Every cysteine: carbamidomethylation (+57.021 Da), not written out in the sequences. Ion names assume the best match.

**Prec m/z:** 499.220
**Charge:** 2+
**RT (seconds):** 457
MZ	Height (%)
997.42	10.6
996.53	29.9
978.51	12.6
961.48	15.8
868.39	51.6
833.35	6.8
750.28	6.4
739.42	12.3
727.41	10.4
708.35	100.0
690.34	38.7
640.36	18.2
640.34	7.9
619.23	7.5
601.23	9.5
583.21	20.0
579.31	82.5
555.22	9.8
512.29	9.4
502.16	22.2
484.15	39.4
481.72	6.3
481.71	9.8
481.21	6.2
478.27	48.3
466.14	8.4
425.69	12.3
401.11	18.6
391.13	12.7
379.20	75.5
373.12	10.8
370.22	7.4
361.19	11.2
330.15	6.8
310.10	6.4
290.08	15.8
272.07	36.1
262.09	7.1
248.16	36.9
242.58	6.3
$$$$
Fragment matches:
248.16  y2
379.20  y3
478.27  y4
579.31  y5
708.35  y6
868.39  y7
290.08  b2
619.23  b5
750.28  b6
690.34  y6-H2O
425.69  y7-H2O++
272.07  b2-H2O
401.11  b3-H2O
502.16  b4-H2O
601.23  b5-H2O
262.09  a2
391.13  a3
997.42  precursor
Match: ECETVMTK 0.99
Formula: C39H68N10O16S2
Theoretical neutral mass: 996.4256 Da
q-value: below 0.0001
Taxon: Saccharomyces cerevisiae
Measured neutral mass: 996.425 Da

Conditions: The sample is from Saccharomyces cerevisiae. Experimental condition: strain: BY4741; material: isolated vacuoles; genotype: vps35 deletion; time: stationary phase. The digesting enzyme was trypsin. The spectra were recorded on timsTOF Pro.